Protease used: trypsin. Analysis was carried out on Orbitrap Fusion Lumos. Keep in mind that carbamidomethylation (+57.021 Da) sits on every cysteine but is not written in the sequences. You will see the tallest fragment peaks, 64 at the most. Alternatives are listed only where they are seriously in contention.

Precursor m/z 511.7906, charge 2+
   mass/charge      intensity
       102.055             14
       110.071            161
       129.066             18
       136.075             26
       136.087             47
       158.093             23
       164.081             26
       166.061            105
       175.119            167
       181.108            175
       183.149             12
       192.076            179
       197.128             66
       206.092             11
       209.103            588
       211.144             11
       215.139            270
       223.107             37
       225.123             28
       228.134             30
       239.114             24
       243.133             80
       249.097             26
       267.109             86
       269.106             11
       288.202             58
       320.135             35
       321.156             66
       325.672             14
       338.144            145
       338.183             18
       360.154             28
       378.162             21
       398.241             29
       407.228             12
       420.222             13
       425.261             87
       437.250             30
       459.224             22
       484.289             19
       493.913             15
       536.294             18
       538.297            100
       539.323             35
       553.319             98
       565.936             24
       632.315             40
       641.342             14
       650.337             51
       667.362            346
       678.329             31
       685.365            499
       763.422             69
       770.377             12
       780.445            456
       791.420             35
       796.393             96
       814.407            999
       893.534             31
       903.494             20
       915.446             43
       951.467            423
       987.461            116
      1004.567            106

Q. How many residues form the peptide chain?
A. Peptide length = 8 residues.

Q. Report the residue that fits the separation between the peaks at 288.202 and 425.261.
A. They sit 137.059 apart, and that matches histidine (H) (residue mass 137.059).

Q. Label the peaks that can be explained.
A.
y1: 175.12
y2: 288.20
y3: 425.26
y4: 553.32
y5: 667.36
y6: 780.45
y7: 893.53
b2: 243.13
y1-NH3: 158.09
y4-NH3: 536.29
y5-NH3: 650.34
y5-NH3++: 325.67
y6-NH3: 763.42
b2-H2O: 225.12
a1: 102.06
a2: 215.14
imm(H): 110.07

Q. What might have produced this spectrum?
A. EILNQHLR
Conf.: 99%

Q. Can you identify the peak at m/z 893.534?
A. That's y7 at m/z 893.534, in other words the last 7 residues (ILNQHLR), charge 1+.

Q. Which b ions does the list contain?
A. b2.

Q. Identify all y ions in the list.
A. y1, y2, y3, y4, y5, y6 and y7.

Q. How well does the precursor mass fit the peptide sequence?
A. Theoretical m/z 511.7907; mass error -0.2 ppm.